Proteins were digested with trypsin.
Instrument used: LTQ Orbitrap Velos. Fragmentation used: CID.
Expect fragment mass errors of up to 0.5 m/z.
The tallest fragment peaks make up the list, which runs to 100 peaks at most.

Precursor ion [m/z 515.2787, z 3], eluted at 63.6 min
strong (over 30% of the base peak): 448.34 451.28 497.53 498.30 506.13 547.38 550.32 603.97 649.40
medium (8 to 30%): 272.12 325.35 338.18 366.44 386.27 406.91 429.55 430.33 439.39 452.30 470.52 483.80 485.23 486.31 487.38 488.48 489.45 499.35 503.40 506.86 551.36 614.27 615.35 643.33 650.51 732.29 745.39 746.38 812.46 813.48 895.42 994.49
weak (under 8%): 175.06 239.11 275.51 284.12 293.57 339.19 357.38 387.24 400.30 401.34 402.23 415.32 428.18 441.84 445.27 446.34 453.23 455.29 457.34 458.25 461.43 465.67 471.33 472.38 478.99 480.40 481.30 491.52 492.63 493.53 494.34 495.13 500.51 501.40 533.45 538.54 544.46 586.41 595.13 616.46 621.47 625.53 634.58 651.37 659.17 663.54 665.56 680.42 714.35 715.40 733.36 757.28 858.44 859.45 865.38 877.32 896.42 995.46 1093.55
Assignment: QFGLSAQYVVLYR, very strong
Chemical formula: C73H110N18O19
Error: -3.4 ppm
Explained intensity: 52%
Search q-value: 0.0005
Order taken from the database: Q1-L4, A6-Q7
Explained peaks: 175.06 -> y1, 325.35 -> y5^2+, 338.18 -> y2, 406.91 -> y6^2+, 428.18 -> b4-H2O, 439.39 -> b8-H2O^2+, 446.34 -> b4, 448.34 -> b8^2+, 451.28 -> y3, 452.30 -> y3 iso1, 497.53 -> b9^2+, 506.13 -> y8^2+, 547.38 -> b10^2+, 550.32 -> y4, 551.36 -> y4 iso1, 603.97 -> b11^2+, 649.40 -> y5, 650.51 -> y5 iso1, 714.35 -> b7-H2O, 732.29 -> b7, 733.36 -> b7 iso1, 812.46 -> y6, 813.48 -> y6 iso1, 895.42 -> b8, 896.42 -> b8 iso1, 994.49 -> b9, 995.46 -> b9 iso1, 1093.55 -> b10